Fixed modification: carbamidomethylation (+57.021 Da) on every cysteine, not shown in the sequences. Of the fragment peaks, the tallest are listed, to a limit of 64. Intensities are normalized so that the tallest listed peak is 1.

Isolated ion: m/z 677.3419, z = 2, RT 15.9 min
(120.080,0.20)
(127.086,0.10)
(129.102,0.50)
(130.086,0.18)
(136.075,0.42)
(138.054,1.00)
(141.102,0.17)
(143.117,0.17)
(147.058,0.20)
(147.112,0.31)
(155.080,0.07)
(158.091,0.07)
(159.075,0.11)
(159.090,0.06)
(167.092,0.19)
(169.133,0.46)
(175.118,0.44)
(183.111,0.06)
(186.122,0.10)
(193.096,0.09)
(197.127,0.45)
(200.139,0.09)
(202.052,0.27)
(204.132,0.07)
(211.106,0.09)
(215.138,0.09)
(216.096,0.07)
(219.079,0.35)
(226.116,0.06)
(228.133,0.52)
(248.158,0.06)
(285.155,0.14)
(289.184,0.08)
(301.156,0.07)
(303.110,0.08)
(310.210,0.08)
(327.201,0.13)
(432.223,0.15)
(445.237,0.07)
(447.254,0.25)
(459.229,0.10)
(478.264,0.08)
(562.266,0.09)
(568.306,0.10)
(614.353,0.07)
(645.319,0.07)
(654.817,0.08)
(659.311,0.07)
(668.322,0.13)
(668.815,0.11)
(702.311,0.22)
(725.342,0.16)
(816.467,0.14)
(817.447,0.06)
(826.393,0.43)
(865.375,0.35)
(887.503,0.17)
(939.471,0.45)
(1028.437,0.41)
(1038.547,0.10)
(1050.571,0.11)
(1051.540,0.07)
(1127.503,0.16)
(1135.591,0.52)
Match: AM[Oxidation]PVITYDGTAAK
Estimated confidence: very strong
Modifications: oxidation on M2
Formula: C59H96N14O20S
Error: +3.4 ppm
Explained intensity: 35%
Termini: one end was not made by the enzyme
Order taken from the database: A1-M2, Y7-D8, G9-T10
Assigned peaks: y1-H2O 129.10; y1-NH3 130.09; immonium Y 136.08; y1 147.11; b2-CH4SO 155.08; y2-H2O 200.14; b2 219.08; y3 289.18; internal-PVI 310.21; y5 447.25; y11^2 568.31; precursor-H2O^2 668.32; precursor-NH3^2 668.82; y7 725.34; y8 826.39; y9 939.47; y10 1038.55; y11 1135.59

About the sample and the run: Sample from Arabidopsis thaliana. Sample details: material: anthers; time: flower stage 12-15; extract: immunoprecipitate. The proteins underwent trypsin digestion. Instrument: LTQ (fragmentation by HCD).